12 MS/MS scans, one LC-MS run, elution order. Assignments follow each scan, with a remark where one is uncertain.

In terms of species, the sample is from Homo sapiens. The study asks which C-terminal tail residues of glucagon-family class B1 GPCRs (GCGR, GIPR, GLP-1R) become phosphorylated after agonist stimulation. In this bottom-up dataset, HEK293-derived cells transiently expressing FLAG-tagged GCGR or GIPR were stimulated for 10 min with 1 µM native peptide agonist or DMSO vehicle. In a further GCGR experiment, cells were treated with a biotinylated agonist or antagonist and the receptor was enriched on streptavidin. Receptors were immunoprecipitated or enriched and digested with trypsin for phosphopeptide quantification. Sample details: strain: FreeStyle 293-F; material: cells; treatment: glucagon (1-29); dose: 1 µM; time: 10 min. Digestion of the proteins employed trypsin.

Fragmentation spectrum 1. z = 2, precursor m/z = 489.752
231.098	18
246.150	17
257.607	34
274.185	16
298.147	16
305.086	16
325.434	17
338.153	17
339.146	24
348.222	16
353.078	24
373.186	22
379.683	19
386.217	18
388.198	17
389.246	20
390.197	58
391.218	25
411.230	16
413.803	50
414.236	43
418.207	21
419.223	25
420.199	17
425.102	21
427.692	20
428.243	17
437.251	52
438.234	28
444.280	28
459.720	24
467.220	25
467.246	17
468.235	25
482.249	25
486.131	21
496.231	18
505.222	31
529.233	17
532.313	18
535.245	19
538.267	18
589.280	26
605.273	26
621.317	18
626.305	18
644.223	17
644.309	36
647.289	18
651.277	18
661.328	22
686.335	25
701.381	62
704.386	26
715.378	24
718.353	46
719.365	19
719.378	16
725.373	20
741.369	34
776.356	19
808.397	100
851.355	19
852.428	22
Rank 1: (cam)-IFRDEGGK
ID confidence: 0.80
Runners-up: other 0.20
Annotated peaks:
b_6-NH3++ 379.68
b_6++ 388.20
y_4 390.20
y_5 505.22
y_6-NH3 644.31
y_6 661.33
b_5 718.35
y_7 808.40

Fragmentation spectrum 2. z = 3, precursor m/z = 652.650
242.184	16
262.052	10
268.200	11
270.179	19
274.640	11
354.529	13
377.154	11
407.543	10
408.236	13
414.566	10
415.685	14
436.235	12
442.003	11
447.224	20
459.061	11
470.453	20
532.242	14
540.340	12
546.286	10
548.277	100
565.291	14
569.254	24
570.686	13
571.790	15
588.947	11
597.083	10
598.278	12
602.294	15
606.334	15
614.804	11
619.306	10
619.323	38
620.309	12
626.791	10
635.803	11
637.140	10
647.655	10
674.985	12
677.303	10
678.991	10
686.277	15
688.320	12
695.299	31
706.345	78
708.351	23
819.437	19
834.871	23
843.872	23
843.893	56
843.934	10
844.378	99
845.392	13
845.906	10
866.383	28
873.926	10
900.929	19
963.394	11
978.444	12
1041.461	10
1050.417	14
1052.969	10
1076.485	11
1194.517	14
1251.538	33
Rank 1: (cam)-VLGQLHGGPSSC(cam)SATGTNR
ID confidence: 0.60
Runners-up: other 0.40
Annotated peaks:
a_2 242.18
b_2 270.18
y_5++ 274.64
y_4 447.22
y_5 548.28
y_11++ 569.25
y_6-NH3 602.29
y_6 619.32
y_14-NH3++ 686.28
y_7 706.35
b_8 819.44
y_17-H2O++ 834.87
y_17++ 843.89
y_8 866.38
y_12 1194.52
y_13 1251.54

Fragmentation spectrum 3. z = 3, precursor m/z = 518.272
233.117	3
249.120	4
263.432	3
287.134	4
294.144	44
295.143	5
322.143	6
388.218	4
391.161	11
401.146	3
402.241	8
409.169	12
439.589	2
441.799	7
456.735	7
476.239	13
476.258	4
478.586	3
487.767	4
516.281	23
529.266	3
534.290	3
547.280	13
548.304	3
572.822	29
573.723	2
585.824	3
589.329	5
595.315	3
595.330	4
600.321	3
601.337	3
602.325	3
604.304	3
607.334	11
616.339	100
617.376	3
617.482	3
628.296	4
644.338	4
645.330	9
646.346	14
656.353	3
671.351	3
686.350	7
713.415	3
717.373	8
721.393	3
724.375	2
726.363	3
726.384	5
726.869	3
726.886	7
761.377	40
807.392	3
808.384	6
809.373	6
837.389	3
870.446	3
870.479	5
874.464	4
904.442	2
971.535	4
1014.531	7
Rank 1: unidentified

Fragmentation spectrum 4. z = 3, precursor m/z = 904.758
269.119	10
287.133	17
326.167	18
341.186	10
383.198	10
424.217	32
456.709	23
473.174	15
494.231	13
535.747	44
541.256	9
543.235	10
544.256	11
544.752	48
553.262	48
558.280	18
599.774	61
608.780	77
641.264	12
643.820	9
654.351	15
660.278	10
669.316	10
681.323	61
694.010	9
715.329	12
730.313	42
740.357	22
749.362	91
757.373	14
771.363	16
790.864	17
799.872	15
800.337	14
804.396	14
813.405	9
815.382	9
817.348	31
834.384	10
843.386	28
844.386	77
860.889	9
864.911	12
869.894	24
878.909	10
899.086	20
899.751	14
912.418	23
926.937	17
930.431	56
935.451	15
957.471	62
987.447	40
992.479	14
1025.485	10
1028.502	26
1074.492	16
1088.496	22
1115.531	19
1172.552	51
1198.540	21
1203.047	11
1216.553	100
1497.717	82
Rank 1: ETVSNM(ox)IHNRPSLASQTNVGSHC(cam)R at M+1
ID confidence: 0.20
Runners-up: ETVSNM(ox)IHN(deam)RPSLASQTNVGSHC(cam)R 0.10; other 0.70
Deamidation and a 13C precursor both add about 1 Da.
Annotated peaks for the leading candidate:
internal ASQ 287.13
y_8-H2O++ 456.71
b_10++ 599.77
y_11++ 608.78
b_6-H2O 660.28
y_6 715.33
y_14++ 757.37
y_8-H2O 912.42
y_8 930.43
b_10 1198.54
y_11 1216.55

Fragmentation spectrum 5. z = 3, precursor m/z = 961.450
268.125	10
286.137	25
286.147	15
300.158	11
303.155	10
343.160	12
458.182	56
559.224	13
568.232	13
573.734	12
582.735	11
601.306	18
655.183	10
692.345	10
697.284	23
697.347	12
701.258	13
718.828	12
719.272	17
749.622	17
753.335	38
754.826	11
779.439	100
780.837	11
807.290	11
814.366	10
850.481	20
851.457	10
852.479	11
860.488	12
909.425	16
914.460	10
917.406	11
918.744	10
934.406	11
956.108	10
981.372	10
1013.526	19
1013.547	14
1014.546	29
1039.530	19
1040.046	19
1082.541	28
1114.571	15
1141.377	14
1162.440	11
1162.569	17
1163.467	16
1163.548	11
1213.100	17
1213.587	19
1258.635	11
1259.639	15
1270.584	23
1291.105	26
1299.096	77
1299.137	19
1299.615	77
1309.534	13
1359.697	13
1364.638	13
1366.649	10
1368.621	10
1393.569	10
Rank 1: (cam)-VEGDTC(cam)SLNEFTITGSTYAPIGEVHK
ID confidence: 0.70
Runners-up: other 0.30
Annotated peaks:
b_2-H2O 268.13
b_2 286.14
b_3 343.16
b_4 458.18
y_11++ 601.31
b_6-H2O 701.26
b_6 719.27
y_7 779.44
y_8 850.48
y_25+++ 909.43
y_9 1013.55
y_20++ 1082.54
y_10 1114.57
y_21++ 1162.57
y_22++ 1213.10
y_12 1258.64
y_12 M+1 1259.64
y_23++ 1270.58
y_24++ 1299.10
b_11 1309.53
y_13 1359.70
b_25++ 1368.62
b_12-NH3 1393.57

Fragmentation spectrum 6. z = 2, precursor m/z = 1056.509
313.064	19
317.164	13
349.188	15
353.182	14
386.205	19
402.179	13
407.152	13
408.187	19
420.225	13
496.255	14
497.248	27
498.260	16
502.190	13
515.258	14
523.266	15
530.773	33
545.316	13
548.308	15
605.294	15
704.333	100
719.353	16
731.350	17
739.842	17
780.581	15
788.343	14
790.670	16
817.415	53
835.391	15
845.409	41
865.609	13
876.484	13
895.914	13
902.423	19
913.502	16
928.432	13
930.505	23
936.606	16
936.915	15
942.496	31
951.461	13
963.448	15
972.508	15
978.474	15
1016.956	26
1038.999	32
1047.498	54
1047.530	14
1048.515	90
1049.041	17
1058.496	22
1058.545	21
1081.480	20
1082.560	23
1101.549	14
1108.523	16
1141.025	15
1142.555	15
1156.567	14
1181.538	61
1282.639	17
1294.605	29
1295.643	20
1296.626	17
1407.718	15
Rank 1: NPVWYQALTH(cam)GLNEEQR
ID confidence: 0.35
Runners-up: other 0.65
Annotated peaks:
b_4 497.25
y_7 845.41
b_8 972.51
p-H2O++ 1047.50

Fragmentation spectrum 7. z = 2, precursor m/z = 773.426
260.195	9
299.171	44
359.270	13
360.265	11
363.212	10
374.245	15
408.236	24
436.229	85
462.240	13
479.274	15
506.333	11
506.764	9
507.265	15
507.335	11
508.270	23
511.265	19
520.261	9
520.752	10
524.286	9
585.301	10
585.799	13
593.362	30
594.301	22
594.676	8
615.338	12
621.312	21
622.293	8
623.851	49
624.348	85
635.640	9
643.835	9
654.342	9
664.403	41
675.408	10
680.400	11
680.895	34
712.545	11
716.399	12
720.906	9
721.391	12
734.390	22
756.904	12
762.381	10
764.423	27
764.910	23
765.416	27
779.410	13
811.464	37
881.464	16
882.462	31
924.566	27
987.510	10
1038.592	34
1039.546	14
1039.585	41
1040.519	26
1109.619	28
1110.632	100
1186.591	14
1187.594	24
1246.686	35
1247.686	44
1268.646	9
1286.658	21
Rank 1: NAIHAN(deam)LFASFVLK
ID confidence: 0.98
PTMs: deamidation on N6; Monoisotopic mass: 1544.8351 Da
Annotated peaks:
y_2 260.20
b_3 299.17
y_3 359.27
a_4 408.24
b_4 436.23
a_5 479.27
y_4 506.33
b_5 507.27
b_10++ 520.75
b_11-H2O++ 585.30
b_11-H2O++ M+1 585.80
y_5 593.36
b_11++ 594.30
y_11-H2O++ 615.34
b_6 622.29
y_11++ 624.35
b_12++ 643.84
y_6 664.40
y_12++ 680.90
y_13++ 716.40
p-H2O++ 764.42
p-NH3++ 764.91
p-NH3++ M+1 765.42
y_7 811.46
b_8 882.46
y_8 924.57
y_9 1039.59
b_10 1040.52
y_10 1110.63
b_11 1187.59
y_11 1247.69
b_12-H2O 1268.65
b_12 1286.66

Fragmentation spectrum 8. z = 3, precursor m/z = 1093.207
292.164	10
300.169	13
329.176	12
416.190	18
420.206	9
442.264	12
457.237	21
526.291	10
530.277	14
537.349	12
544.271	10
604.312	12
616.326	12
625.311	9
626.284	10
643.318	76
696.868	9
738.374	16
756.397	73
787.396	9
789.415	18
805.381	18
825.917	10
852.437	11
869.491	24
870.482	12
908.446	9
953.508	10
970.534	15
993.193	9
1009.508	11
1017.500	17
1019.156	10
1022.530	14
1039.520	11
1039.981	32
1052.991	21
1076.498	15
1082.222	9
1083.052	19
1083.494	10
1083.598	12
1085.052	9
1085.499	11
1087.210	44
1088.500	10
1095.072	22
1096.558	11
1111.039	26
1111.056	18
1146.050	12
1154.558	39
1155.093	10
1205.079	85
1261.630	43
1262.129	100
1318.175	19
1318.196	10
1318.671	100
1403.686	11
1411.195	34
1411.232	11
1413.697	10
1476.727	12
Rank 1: INTQWLLTSGTTE(cam)ANAWKSTLVGHDTFTK
ID confidence: 0.20
Runners-up: INTQWLLTSGTTEANAWKSTLVGH(cam)DTFTK 0.10; INTQWLLTSGTTEANAWK(cam)STLVGHDTFTK 0.05; other 0.65
Localization is not certain.
Annotated peaks for the leading candidate:
internal WL 300.17
b_3 329.18
internal TQW 416.19
b_4 457.24
b_5-H2O 625.31
b_5-NH3 626.28
b_5 643.32
b_6 756.40
y_14-NH3++ 787.40
y_7 805.38
b_7 869.49
b_8-NH3 953.51
b_8 970.53
p-H2O+++ 1087.21
b_10-H2O 1096.56
y_20++ 1111.06
y_21-NH3++ 1146.05
y_21++ 1154.56
y_22++ 1205.08
y_23++ 1261.63
y_23++ M+1 1262.13
y_24++ 1318.18
y_25++ 1411.20

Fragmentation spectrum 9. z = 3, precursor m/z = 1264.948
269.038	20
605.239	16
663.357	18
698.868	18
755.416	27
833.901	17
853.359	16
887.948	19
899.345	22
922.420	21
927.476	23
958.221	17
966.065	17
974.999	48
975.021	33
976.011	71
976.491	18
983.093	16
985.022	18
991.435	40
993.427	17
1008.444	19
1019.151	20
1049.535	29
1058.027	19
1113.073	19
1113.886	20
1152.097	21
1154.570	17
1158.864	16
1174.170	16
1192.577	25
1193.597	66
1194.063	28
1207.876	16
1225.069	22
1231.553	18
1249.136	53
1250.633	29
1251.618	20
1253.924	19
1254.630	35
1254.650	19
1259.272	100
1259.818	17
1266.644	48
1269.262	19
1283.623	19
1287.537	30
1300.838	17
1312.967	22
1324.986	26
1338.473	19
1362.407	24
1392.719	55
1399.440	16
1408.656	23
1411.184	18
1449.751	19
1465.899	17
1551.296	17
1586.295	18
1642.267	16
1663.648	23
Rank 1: EMAQYASNITSVLC(cam)QFPSQQIANILDSHAATLNR at M+1
ID confidence: 0.35
Runners-up: other 0.65
Annotated peaks:
b_5-H2O 605.24
y_18++ 975.02
b_9-NH3 991.44
b_9 1008.44
y_21++ 1192.58
y_22++ 1249.14
y_25++ 1392.72
b_13 1408.66

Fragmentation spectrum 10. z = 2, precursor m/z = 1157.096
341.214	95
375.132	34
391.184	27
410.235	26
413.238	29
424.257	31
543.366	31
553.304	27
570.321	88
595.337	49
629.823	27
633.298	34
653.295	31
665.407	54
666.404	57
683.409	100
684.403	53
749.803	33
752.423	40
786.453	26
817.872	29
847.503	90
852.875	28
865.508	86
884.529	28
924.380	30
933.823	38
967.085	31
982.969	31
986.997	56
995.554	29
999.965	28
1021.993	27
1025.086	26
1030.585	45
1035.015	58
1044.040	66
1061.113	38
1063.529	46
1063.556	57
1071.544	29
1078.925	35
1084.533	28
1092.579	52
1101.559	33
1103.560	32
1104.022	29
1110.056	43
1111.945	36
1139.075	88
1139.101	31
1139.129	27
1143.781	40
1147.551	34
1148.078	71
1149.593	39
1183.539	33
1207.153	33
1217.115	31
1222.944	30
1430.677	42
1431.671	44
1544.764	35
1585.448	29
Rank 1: NLLQTLSIFDSEEDITTFVK
ID confidence: 0.70
Runners-up: other 0.30
Annotated peaks:
b_3 341.21
b_5-NH3 553.30
b_5 570.32
y_5 595.34
y_11-H2O++ 633.30
b_6-H2O 665.41
b_6 683.41
b_7-H2O 752.42
b_8-H2O 865.51
y_17++ 987.00
b_9 1030.59
y_18-NH3++ 1035.02
y_9-H2O 1063.53
p-H2O++ 1148.08
y_12 1430.68
y_12 M+1 1431.67

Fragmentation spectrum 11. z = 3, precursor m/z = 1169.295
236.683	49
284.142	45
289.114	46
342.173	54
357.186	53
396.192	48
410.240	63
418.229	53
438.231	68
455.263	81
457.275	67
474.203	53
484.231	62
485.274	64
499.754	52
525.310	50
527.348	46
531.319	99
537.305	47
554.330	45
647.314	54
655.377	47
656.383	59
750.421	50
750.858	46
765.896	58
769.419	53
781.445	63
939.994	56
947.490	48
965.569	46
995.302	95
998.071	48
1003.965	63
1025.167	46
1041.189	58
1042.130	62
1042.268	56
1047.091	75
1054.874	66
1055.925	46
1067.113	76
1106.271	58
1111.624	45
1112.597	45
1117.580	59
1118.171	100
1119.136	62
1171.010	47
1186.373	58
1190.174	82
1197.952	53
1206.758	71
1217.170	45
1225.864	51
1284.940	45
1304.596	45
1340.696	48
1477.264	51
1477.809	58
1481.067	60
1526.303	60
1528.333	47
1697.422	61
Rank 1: AVGNIVTGDDIQTQVILNC(cam)SALQSLLHLLSSPK at M+1
ID confidence: 0.55
Runners-up: AVGNIVTGDDIQTQ(deam)VILNC(cam)SALQSLLHLLSSPK 0.10; AVGNIVTGDDIQTQVILN(deam)C(cam)SALQSLLHLLSSPK 0.10; AVGNIVTGDDIQ(deam)TQVILNC(cam)SALQSLLHLLSSPK 0.05; other 0.20
Annotated peaks for the leading candidate:
b_4 342.17
y_4 418.23
b_5-NH3 438.23
b_5 455.26
y_5 531.32
b_6-NH3 537.31
b_6 554.33
b_7 655.38
b_7 M+1 656.38
y_7 781.45
y_19++ 1047.09
y_22-NH3++ 1217.17

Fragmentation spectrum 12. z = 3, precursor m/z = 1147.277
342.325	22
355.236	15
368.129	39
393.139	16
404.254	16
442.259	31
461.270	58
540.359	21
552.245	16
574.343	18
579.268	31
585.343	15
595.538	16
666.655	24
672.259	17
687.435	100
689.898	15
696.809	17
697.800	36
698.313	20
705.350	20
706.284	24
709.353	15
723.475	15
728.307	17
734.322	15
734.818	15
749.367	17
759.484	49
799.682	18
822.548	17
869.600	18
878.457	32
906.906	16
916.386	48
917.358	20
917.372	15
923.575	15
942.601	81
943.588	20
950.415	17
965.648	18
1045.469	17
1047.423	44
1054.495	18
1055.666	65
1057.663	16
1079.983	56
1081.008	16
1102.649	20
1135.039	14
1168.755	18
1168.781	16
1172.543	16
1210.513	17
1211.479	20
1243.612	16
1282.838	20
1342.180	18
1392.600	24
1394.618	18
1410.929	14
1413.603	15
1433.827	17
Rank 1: (cam)-M(ox)YSSFQVMYTVGYSLSLGALLLALAILGGLSK
ID confidence: 0.40
Runners-up: other 0.60
Annotated peaks:
internal LGAL 355.24
b_2 368.13
y_4 404.25
y_5 461.27
y_7 687.44
b_7 916.39
y_10 942.60
b_8 1047.42
y_11 1055.67
y_12 1168.76
b_9 1210.51
b_11-H2O 1392.60